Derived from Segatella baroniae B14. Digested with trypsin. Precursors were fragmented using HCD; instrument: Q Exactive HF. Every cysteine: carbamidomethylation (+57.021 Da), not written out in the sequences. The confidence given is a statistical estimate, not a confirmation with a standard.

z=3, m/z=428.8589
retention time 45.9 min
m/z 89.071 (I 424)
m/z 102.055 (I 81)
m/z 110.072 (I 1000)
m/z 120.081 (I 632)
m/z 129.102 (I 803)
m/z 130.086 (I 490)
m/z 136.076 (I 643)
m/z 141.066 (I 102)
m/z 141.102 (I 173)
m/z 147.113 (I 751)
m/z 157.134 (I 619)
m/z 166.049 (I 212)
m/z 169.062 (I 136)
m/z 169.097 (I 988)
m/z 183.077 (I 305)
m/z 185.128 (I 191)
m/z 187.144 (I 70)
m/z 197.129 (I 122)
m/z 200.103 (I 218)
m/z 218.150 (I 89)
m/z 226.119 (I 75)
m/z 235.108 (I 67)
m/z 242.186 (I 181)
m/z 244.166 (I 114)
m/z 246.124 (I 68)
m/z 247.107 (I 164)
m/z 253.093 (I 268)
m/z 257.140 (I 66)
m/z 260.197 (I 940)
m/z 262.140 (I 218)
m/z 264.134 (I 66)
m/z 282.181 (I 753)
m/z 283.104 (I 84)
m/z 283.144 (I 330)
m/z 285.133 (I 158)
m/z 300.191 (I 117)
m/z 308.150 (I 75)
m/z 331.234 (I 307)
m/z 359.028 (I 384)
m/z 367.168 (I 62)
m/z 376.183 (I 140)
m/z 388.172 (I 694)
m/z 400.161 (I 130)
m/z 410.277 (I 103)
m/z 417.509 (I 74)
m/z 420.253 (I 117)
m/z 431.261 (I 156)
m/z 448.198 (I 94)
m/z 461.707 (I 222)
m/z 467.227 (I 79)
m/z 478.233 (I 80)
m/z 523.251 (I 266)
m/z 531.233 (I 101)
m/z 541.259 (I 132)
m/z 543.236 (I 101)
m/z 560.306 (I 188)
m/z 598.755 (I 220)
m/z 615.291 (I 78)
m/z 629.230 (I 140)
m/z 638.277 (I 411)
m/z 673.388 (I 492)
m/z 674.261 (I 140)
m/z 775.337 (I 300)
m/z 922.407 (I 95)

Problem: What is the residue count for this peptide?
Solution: Number of residues: 10.

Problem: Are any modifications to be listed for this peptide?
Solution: Negative.

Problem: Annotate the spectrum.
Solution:
  110.07 H immonium
  129.10 y1-H2O
  147.11 y1
  388.17 y6++
  136.08 Y immonium
  120.08 F immonium
  130.09 y1-NH3
  638.28 y5
  183.08 b2-NH3
  775.34 y6
  523.25 y4
  461.71 y7++
  598.76 y9-NH3++
  200.10 b2
  262.14 y2
  376.18 y3
  400.16 internal FHD
  543.24 y8++
  922.41 y7
  448.20 internal YFH

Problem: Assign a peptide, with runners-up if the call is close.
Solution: AQYFHDFNDK
Chance of being right: 99%
Alternative assignments: none

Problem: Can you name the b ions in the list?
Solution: b2.

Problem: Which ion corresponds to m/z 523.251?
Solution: Ion y4 is the peak at m/z 523.251: the last 4 residues (FNDK), charge 1+.